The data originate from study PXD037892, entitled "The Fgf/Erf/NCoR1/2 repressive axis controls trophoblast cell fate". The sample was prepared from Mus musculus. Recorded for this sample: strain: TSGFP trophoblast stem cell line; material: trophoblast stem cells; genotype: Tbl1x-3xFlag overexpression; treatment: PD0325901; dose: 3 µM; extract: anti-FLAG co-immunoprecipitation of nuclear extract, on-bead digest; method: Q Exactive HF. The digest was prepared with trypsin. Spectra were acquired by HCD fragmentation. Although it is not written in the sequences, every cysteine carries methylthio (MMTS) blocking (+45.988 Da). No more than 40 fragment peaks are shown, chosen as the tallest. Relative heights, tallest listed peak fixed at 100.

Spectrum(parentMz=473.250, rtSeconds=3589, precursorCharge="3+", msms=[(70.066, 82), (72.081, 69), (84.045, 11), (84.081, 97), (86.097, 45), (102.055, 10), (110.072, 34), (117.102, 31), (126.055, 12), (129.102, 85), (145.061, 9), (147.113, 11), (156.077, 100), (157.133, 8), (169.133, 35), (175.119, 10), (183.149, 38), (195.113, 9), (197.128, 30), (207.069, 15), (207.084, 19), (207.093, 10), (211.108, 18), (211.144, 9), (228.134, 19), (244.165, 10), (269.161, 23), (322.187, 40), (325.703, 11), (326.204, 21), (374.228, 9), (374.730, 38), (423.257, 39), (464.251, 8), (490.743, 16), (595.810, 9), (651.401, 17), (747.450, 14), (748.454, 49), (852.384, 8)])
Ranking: {"VQPIKDTAQDFR": 0.90}
Theoretical neutral mass: 1416.7361 Da
Intensity explained: 38%
Observed mass: 1416.728 Da
Residues the ladder does not order: V1-Q2, P3-I4, D6-D10
Peak annotations: 70.066 [immonium P], 72.081 [immonium V], 84.045 [immonium Q-NH3], 84.081 [immonium K-NH3], 86.097 [immonium L/I], 175.119 [y1], 211.108 [b2-NH3], 228.134 [b2], 322.187 [y2], 490.743 [y8²⁺], 595.810 [y10²⁺], 852.384 [y7]